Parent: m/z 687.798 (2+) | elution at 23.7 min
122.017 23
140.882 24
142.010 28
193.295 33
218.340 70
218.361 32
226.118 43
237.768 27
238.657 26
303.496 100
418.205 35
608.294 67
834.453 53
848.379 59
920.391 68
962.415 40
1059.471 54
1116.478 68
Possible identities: {"SGNGPNSDEVNER": "90%"}
Modifications: none; Calculated mass: 1373.5807 Da; Matched intensity: 30%; Bond coverage: 5 of 12; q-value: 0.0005; Protein: Lateral signaling target protein 2 homolog (Dmel\CG3632, Q7YU03); Residues: 527-539; Observed mass: 1373.581 Da
Peak assignments:
- 418.205: y3
- 848.379: y7
- 962.415: y8
- 1059.471: y9
- 1116.478: y10

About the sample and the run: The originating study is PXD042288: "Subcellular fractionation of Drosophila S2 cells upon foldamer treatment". The sample material stems from Drosophila melanogaster. The sample: material: cultured cells; medium: Schneider's Drosophila medium; time: 48 h. The digest was prepared with trypsin. How were the spectra acquired? On Q Exactive HF, using HCD.